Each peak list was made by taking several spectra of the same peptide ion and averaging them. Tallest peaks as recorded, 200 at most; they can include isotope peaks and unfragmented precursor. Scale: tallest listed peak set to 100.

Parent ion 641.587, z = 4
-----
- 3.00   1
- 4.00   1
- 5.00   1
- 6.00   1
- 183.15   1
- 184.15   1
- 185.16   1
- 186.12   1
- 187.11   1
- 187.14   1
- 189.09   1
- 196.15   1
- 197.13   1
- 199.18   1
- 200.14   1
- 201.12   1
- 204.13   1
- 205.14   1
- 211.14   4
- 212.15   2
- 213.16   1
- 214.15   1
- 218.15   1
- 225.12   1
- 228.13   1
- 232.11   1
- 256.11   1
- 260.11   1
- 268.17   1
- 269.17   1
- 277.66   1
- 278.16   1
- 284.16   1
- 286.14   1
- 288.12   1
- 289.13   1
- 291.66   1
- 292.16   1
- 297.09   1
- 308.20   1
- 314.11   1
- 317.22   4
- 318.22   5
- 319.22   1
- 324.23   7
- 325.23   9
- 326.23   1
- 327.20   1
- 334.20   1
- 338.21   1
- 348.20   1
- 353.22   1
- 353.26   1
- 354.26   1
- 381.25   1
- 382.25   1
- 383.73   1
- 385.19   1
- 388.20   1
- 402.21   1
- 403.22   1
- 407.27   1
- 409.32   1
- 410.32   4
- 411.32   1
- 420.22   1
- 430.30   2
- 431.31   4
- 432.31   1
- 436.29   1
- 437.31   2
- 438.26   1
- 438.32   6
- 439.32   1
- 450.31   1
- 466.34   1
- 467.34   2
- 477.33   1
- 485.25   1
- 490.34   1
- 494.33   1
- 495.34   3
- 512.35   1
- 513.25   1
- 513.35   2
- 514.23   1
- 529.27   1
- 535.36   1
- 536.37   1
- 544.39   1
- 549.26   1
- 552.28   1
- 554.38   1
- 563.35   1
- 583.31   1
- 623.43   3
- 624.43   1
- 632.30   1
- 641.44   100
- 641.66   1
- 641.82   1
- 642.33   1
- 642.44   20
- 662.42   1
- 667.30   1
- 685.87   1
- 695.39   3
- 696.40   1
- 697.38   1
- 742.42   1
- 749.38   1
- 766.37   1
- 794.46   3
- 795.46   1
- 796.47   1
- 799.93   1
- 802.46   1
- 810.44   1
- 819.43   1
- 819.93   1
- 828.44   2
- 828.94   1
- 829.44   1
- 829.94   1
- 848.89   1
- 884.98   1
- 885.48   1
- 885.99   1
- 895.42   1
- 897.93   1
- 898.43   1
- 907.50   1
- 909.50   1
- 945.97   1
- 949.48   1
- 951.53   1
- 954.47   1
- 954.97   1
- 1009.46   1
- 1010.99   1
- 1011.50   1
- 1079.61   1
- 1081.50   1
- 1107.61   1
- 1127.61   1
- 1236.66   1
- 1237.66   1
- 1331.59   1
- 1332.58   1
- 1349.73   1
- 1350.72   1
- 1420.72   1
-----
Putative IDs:
- STLQILLVNHINHANEVDETFR	strong, 90%
Calculated mass: 2562.3190 Da | Backbone bonds with an ion: 10 of 21 | Protein: L-lysine 2,3-aminomutase (epmB, P39280) | Residues whose order the peaks leave open: S1-T2, L3-L6, V8-I11, N12-H13, E19-R22
Ions assigned: y(4) = 552.28, y(5) = 667.30, y(15)²⁺ 13C = 898.43, b(13)²⁺ = 742.42, y(16)²⁺ = 954.47, b(3)-H2O = 284.16, b(2) = 189.09, y(8) = 1009.46, y(15)²⁺ = 897.93, y(16)²⁺ 13C = 954.97, y(11) = 1331.59, y(11) 13C = 1332.58, y(7) = 895.42, y(6) = 766.37, y(16)-NH3²⁺ = 945.97

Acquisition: The specimen is from Escherichia coli. How were the ions fragmented? By HCD.